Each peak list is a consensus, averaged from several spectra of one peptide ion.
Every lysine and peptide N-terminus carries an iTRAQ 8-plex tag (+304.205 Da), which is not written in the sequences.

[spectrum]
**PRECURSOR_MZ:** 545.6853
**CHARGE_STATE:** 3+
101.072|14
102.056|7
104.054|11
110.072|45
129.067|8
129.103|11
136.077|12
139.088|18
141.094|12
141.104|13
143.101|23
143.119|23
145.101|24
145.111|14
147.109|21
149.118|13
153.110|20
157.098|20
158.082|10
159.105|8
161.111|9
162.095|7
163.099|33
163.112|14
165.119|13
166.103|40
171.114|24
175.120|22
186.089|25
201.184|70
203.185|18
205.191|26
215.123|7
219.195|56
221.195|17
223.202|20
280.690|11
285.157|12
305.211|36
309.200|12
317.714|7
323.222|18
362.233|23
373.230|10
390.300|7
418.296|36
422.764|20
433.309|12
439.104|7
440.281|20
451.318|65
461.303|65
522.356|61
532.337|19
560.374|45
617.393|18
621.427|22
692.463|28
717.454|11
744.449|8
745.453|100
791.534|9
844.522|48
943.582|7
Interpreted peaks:
m/z 101.072: immonium Q
m/z 285.157: internal-VGQ
m/z 305.211: tag ion
m/z 362.233: b1
m/z 433.309: a2
m/z 451.318: y1
m/z 461.303: b2
m/z 522.356: y2
m/z 560.374: b3
m/z 617.393: b4
m/z 621.427: y3
m/z 692.463: y4
m/z 717.454: a5
m/z 745.453: b5
m/z 791.534: y5
m/z 844.522: b6
m/z 943.582: b7
Interpretation: GVVGQVVAVAK
Estimated probability: 99%
Modified residues: only the fixed ones; Elemental formula: C60[13C]14H131N19[15N]2O19; Organism: Escherichia coli; Order not fixed by the main ion series: none

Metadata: The sample originates from Escherichia coli. MS2 fragmentation method: HCD.